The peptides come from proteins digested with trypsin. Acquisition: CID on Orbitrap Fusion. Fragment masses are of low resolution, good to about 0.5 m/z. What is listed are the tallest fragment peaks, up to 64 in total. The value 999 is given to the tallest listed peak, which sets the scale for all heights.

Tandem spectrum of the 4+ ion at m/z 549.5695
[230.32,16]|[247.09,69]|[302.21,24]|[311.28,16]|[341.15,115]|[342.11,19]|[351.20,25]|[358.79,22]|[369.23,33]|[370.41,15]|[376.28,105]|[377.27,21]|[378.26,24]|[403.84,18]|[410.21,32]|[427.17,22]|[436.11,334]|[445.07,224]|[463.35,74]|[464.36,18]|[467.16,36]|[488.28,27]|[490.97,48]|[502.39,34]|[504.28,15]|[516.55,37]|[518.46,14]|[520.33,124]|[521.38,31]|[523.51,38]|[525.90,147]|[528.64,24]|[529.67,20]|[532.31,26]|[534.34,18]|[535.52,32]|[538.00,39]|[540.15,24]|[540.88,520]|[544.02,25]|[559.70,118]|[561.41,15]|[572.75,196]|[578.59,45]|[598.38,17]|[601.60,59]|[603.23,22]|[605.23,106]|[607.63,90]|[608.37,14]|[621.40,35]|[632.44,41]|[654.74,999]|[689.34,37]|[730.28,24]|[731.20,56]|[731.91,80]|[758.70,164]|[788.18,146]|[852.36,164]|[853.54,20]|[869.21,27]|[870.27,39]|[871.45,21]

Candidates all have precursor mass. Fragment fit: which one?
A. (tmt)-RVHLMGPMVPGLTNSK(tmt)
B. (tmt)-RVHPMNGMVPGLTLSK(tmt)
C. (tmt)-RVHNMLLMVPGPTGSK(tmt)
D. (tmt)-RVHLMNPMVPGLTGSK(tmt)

D
Number of matched b and y ions: 8 for A, 7 for B, 13 for C and 19 for D.

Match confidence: 98%
Assigned peaks: 654.74: b9++; 445.07: y7++; 525.90: b12+++; 788.18: b12++; 520.33: y3; 559.70: y9++ or b13+++; 605.23: b8++ or b3-NH3; 376.28: y1; 607.63: b15+++; 463.35: y2; 621.40: y4; 502.39: y3-H2O; 521.38: y3 iso1; 377.27: y1 iso1; 464.36: y2 iso1